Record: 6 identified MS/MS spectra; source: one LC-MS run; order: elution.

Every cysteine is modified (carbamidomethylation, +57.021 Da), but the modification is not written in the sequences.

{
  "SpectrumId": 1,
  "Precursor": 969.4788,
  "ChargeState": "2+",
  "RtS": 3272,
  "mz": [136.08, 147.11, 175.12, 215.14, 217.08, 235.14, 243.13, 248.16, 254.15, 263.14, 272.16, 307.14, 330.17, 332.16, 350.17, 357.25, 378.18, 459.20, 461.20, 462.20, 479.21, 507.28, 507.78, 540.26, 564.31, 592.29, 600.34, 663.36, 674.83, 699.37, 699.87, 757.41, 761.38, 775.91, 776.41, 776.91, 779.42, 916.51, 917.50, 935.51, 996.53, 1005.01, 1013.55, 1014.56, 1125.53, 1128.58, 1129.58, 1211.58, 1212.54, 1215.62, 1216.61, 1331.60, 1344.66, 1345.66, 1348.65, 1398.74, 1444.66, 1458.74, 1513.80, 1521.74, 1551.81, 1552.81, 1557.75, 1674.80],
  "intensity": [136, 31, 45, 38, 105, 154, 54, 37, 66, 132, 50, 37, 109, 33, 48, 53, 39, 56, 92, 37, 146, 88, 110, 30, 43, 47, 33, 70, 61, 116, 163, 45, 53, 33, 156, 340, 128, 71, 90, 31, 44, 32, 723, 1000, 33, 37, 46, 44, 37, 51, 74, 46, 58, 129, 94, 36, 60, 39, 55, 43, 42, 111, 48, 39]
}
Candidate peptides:
#1 YVSEIESDPPGVFNNLR at M+2: almost certain, 99%
Interpreted peaks: 136.08: Imm-Y; 175.12: y1; 235.14: a2; 254.15: int PGV; 263.14: b2; 330.17: int SEI; 332.16: b3-H2O; 350.17: b3; 461.20: b4-H2O; 479.21: b4; 507.28: y9++; 507.78: y9++ 13C; 564.31: a5; 592.29: b5; 663.36: y5; 916.51: y8; 917.50: y8 13C; 996.53: y9-NH3; 1013.55: y9; 1014.56: y9 13C; 1128.58: y10; 1129.58: y10 13C; 1215.62: y11; 1216.61: y11 13C; 1344.66: y12; 1345.66: y12 13C

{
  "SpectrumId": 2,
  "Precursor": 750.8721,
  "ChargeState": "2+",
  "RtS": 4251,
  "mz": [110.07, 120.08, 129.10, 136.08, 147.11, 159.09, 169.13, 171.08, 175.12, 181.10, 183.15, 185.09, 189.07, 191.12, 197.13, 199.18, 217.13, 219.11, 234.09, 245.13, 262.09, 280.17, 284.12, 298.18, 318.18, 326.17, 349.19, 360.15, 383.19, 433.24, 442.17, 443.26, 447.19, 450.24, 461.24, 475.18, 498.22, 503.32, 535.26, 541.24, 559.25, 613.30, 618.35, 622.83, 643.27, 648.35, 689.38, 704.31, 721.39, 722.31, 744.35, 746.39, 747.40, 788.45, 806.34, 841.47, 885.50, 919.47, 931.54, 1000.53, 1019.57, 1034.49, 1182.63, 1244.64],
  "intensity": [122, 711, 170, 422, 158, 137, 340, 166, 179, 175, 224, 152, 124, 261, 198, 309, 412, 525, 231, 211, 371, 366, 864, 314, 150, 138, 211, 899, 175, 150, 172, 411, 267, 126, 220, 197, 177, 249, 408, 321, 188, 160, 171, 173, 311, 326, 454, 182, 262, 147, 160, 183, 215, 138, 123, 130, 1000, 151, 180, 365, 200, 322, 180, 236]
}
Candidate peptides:
#1 QQPIDGDVLWSSR: highly likely, 90%
Interpreted peaks: 159.09: Imm-W; 175.12: y1; 245.13: y2-NH3; 349.19: y3; 450.24: b4-NH3; 535.26: y4; 648.35: y5; 919.47: y8; 1034.49: y9

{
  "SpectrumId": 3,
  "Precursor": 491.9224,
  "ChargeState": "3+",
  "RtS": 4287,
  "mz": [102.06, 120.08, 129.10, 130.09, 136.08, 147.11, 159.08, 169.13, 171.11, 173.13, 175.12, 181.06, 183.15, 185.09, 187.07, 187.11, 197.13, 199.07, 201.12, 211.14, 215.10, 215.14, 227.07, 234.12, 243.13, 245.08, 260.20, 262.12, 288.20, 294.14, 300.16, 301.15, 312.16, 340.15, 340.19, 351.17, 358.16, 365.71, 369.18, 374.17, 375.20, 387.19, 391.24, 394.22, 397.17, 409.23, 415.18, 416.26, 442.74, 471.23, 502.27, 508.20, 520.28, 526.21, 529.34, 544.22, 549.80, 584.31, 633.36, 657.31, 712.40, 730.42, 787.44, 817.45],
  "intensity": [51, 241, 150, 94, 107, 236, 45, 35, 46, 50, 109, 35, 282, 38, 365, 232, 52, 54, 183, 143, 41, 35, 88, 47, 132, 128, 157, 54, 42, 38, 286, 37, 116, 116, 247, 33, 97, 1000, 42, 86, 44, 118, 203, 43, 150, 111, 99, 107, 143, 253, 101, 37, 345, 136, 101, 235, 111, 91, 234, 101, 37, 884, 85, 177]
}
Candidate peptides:
#1 EDLGELSPIEMLK: almost certain, 99%
Interpreted peaks: 102.06: a1; 129.10: y1-H2O; 130.09: y1-NH3; 147.11: y1; 159.08: int GE-CO; 171.11: int LG; 173.13: int LS-CO; 183.15: int PI-CO; 185.09: int SP; 187.07: int GE; 201.12: int LS; 211.14: int PI; 215.14: int EL-CO; 227.07: b2-H2O; 243.13: int EL; 245.08: b2; 260.20: y2; 300.16: int LGE; 340.15: b3-H2O; 340.19: int PIE; 358.16: b3; 365.71: y6++; 374.17: int IEM; 387.19: a4; 391.24: y3; 397.17: b4-H2O; 409.23: y7++; 415.18: b4; 471.23: int PIEM; 502.27: y4-H2O; 520.28: y4; 526.21: b5-H2O; 544.22: b5; 549.80: y10-H2O++; 584.31: int PIEML; 633.36: y5; 657.31: b6; 712.40: y6-H2O; 730.42: y6; 817.45: y7

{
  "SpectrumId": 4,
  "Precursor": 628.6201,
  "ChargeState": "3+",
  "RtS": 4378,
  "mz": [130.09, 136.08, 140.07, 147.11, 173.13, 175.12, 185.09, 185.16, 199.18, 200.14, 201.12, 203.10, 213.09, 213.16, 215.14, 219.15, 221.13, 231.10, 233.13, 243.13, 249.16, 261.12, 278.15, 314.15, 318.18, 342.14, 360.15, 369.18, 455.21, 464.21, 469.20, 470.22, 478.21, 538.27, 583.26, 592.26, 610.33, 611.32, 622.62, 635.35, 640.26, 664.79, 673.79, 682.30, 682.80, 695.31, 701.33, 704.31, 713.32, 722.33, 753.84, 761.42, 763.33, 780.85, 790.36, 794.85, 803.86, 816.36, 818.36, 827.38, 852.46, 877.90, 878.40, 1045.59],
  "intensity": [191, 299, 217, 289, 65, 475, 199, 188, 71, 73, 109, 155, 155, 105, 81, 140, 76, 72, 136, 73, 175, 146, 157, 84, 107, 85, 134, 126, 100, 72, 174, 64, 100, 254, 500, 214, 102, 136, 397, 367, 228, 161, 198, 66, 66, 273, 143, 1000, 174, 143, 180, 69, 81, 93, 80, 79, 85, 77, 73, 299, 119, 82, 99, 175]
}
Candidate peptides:
#1 ETFVPLTEIDYPYMK + a calcium ion in place of two protons (+37.947 Da) (site open): highly likely, 90%
Interpreted peaks: 130.09: y1-NH3; 136.08: Imm-Y; 147.11: y1; 203.10: a2; 213.09: b2-H2O; 215.14: int LT; 231.10: b2; 261.12: y2-NH3; 278.15: y2; 360.15: b3-H2O; 538.27: y4; 592.26: int PLTE(ca)I; 622.62: p-H2O+++; 695.31: y11-H2O++; 701.33: y5; 704.31: y11++; 753.84: y12++; 816.36: y6; 827.38: y13++; 877.90: y14++; 878.40: y14++ 13C

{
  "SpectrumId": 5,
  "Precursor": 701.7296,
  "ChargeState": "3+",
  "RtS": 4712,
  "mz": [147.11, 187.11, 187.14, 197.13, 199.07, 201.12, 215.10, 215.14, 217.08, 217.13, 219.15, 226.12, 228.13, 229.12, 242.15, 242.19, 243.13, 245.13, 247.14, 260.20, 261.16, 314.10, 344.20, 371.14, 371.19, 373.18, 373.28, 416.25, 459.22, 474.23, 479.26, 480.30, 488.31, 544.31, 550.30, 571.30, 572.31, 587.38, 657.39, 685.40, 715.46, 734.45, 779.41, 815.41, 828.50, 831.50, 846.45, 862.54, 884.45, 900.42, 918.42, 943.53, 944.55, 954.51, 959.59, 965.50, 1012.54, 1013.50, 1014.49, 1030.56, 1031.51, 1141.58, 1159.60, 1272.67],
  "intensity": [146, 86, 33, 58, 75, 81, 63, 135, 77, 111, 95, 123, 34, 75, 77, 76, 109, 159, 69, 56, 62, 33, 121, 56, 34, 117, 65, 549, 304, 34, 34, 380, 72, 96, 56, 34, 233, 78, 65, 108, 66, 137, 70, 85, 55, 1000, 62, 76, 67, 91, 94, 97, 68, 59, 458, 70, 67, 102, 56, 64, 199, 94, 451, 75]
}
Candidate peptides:
#1 KLPQFTIDSEIPFVDILK: almost certain, 99%
Interpreted peaks: 147.11: y1; 187.11: int VD-CO; 187.14: y3++; 197.13: int TI-H2O; 199.07: int SE-H2O; 201.12: int ID-CO; 215.10: int VD; 215.14: int TI; 217.08: int SE; 217.13: int PF-CO; 219.15: int FV-CO; 226.12: int PQ; 229.12: int ID; 242.19: b2; 243.13: int EI; 245.13: int PF; 247.14: int FV; 260.20: y2; 344.20: int PFV; 373.18: int PQF; 373.28: y3; 416.25: y7++; 459.22: int PFVD; 474.23: int PQFT; 488.31: y4; 571.30: b10-H2O++; 572.31: int PFVDI; 587.38: y5; 734.45: y6; 828.50: b7; 831.50: y7; 943.53: b8; 1012.54: b9-H2O; 1030.56: b9; 1141.58: b10-H2O; 1159.60: b10

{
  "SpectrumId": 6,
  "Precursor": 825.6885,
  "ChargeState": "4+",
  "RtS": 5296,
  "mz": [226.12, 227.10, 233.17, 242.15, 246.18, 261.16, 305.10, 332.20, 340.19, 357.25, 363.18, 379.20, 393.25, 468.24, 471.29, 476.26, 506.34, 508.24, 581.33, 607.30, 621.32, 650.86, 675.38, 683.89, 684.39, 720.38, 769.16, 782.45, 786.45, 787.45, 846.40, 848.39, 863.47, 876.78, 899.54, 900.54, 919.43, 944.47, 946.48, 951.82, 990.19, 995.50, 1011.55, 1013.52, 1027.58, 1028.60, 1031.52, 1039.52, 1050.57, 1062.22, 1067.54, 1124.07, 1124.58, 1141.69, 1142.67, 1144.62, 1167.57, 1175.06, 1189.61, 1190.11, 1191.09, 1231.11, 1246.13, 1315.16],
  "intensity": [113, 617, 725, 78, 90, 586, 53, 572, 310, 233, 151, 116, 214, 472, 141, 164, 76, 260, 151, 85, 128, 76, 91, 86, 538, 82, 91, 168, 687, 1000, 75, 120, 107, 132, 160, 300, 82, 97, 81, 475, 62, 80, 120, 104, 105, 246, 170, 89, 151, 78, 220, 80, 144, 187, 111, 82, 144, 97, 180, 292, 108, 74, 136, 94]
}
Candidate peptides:
#1 IFAIPQHIMLGSGEQLFDHIAECLAIFVK at M+2: almost certain, 99%
Interpreted peaks: 233.17: a2; 246.18: y2; 261.16: b2; 332.20: b3; 363.18: int PQH; 393.25: y3; 476.26: int IPQH; 506.34: y4; 650.86: y11++; 876.78: y23+++; 951.82: y25+++; 995.50: y17++; 1050.57: y9; 1062.22: y28+++; 1067.54: y19++; 1124.07: y20++; 1124.58: b20++; 1189.61: y21++; 1190.11: y21++ 13C; 1246.13: y22++

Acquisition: organism=Psylliodes chrysocephalus. Conditions of this sample: material: whole body, adult females (pool of 4). Digestion was done with trypsin. Acquired on Q Exactive with HCD.